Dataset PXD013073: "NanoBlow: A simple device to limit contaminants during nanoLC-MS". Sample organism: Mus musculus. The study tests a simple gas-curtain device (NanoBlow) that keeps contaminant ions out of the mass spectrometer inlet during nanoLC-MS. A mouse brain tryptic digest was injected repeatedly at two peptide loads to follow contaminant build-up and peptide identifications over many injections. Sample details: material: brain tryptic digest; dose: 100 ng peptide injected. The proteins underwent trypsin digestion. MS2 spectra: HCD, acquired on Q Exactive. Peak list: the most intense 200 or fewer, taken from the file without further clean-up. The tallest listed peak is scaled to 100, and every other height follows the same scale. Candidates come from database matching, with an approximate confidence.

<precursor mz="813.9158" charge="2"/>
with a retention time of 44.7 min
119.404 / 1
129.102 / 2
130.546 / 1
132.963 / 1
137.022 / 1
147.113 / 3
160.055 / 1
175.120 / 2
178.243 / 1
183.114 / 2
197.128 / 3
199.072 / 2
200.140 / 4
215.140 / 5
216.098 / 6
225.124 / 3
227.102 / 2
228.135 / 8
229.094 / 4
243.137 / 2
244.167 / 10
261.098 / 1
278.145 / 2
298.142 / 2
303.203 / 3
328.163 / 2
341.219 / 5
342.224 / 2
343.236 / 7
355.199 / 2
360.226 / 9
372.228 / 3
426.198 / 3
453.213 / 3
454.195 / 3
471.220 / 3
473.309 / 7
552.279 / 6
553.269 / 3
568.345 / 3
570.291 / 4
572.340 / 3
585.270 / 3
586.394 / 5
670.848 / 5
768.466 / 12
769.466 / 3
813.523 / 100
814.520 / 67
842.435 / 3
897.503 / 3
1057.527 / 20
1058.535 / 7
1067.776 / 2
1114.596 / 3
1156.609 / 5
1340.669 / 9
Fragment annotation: y9+ 1057.527, y7+ 768.466, y2+ 244.167, internal LN 228.135, y9+ 13C 1058.535, b5-H2O+ 552.279, y10+ 1156.609, a2+ 215.140, internal LN-CO 200.140, internal NN 229.094, b5+ 570.291, b4-NH3+ 454.195, y7+ 13C 769.466, y5+ 572.340, b2-H2O+ 225.124, b4-H2O+ 453.213, internal PV 197.128, y8+ 897.503, y3+ 372.228, b5-NH3+ 553.269, b4+ 471.220, y1+ 147.113, internal NNV 328.163, y3-NH3+ 355.199, internal EP 227.102, b2+ 243.137, y1-H2O+ 129.102
Call: ELNNVC(cam)EPVVTQPK [confident, 99%]
Precursor mass error: +5.4 ppm; Share of listed intensity explained: 33%; Bonds covered: 9 of 13; From protein: Heat shock protein 105 kDa (Hsph1, Q61699); Position in protein: 792-805; Protein's organism: Mus musculus; Order taken from the database: E1-L2, P8-V9, V10-T11